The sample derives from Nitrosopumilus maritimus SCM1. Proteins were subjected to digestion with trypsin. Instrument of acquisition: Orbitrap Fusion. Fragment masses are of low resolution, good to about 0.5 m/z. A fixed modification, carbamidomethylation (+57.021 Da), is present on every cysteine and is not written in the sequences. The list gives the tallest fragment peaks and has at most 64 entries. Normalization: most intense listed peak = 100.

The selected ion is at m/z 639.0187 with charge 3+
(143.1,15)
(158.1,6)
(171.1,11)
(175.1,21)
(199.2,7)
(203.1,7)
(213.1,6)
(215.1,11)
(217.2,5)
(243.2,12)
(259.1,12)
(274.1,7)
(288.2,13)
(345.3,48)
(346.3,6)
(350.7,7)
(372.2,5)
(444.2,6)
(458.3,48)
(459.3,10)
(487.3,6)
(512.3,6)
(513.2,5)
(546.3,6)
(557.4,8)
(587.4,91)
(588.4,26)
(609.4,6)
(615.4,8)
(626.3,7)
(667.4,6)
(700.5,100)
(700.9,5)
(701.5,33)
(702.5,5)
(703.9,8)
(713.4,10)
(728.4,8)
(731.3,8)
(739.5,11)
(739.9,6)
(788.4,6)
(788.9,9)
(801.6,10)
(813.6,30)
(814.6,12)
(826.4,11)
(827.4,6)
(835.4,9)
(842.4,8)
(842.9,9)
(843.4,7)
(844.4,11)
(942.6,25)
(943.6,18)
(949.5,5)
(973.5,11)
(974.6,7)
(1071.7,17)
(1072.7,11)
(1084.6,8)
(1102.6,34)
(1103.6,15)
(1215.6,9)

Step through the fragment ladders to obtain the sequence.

With a charge of 3+, the precursor at m/z 639.0187 amounts to 1914.034 Da as a neutral molecule.

Reading the y ions from the C-terminus, with water plus a proton (19.018) as the start:
y1 175.1: +156.1 = R
y2 288.2: +113.1 = L/I
y3 345.3: +57.1 = G
y4 458.3: +113.0 = L/I
y5 587.4: +129.1 = E
y6 700.5: +113.1 = L/I
y7 813.6: +113.1 = L/I
y8 942.6: +129.0 = E
y9 1071.7: +129.1 = E
Going from the last y ion to the whole peptide (MH+): 843.3 = residues left unassigned

b series, read from the N-terminus, beginning at a proton (1.007):
b2 171.1: +170.1 = possibly A + V, or G + L/I
b? 444.2: +273.1 = possibly C(+57.02) + L/I, or S + W
b? 557.4: +113.2 = L/I
b? 731.3: +173.9 = maybe S + S
b? 844.4: +113.1 = L/I
b? 973.5: +129.1 = E
b? 1102.6: +129.1 = E
b? 1215.6: +113.0 = L/I

Partial sequence: [170.1 Da][273.1 Da]L[173.9 Da]LEELLELGLR. Read L as L or I.

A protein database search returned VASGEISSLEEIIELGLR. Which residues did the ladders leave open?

170.1 Da is VA, whose residues add up to 170.106.
273.1 Da is SGE, whose residues add up to 273.096.
173.9 Da is SS, whose residues add up to 174.064.
The peptide's calculated mass is 1914.031 Da.

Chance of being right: 0.99
Fragment annotation: 143.1 a2, 171.1 b2, 175.1 y1, 288.2 y2, 345.3 y3, 350.7 y6 2+, 444.2 b5, 458.3 y4, 459.3 y4 13C, 487.3 b10 2+, 557.4 b6, 587.4 y5, 588.4 y5 13C, 626.3 b7-H2O, 700.5 y6, 713.4 b8-H2O, 731.3 b8, 813.6 y7, 826.4 b9-H2O, 827.4 b9-H2O 13C, 844.4 b9, 942.6 y8, 943.6 y8 13C, 973.5 b10, 974.6 b10 13C, 1071.7 y9, 1072.7 y9 13C, 1084.6 b11-H2O, 1102.6 b11, 1103.6 b11 13C, 1215.6 b12